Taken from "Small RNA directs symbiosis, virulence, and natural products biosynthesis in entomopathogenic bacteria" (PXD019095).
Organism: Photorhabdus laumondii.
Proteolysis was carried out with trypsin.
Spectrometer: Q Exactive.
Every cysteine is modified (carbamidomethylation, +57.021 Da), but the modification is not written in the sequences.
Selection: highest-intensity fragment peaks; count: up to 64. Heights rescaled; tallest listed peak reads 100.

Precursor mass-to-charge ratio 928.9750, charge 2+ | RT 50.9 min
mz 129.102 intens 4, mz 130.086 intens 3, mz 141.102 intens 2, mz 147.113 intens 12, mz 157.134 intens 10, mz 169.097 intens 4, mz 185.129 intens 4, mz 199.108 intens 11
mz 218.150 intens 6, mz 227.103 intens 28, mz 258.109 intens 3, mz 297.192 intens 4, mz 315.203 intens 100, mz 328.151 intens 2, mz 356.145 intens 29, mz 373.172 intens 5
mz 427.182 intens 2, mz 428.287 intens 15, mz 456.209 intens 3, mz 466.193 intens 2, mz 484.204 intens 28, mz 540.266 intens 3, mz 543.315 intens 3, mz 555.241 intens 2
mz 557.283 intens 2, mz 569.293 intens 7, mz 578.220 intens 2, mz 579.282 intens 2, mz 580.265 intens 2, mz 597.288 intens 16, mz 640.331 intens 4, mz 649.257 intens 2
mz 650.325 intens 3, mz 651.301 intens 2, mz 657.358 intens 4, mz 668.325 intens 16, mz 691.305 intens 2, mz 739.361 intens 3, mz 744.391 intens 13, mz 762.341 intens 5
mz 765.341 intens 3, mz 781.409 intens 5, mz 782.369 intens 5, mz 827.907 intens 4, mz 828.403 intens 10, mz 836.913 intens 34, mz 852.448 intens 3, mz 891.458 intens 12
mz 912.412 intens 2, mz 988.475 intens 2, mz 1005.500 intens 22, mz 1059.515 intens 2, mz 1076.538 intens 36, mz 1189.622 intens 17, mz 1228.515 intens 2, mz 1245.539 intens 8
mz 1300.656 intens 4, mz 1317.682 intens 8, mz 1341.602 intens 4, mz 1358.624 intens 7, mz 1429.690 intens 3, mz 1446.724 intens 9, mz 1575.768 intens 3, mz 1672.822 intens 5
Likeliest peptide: ALPEEQLANFSNDIPAK (prob. 99%)
Modified residues: none
Calculated monoisotopic mass: 1855.9316 Da
Intensity explained: 86%
Bonds covered: 15 of 16
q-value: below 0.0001
Source protein: 3-oxoacyl-[acyl-carrier-protein] reductase (fabG, A0A6L9JFR1)
Protein's organism: Photorhabdus laumondii
Peak labels:
ion	m/z
y1-H2O	129.10
y1-NH3	130.09
int PA-CO	141.10
y1	147.11
a2	157.13
int PA	169.10
b2	185.13
int PE-CO	199.11
y2	218.15
int PE	227.10
int EQ	258.11
y3-H2O	297.19
y3	315.20
int PEE	356.15
y4	428.29
int PEEQ	484.20
b5	540.27
y5	543.32
int PEEQL	597.29
y6-NH3	640.33
b6-NH3	651.30
y6	657.36
b6	668.33
y7	744.39
b7	781.41
y15-H2O++	827.91
y15-NH3++	828.40
y15++	836.91
b8	852.45
y8	891.46
y9-NH3	988.48
y9	1005.50
y10-NH3	1059.52
y10	1076.54
y11	1189.62
y12-NH3	1300.66
y12	1317.68
y13	1446.72
y14	1575.77
y15	1672.82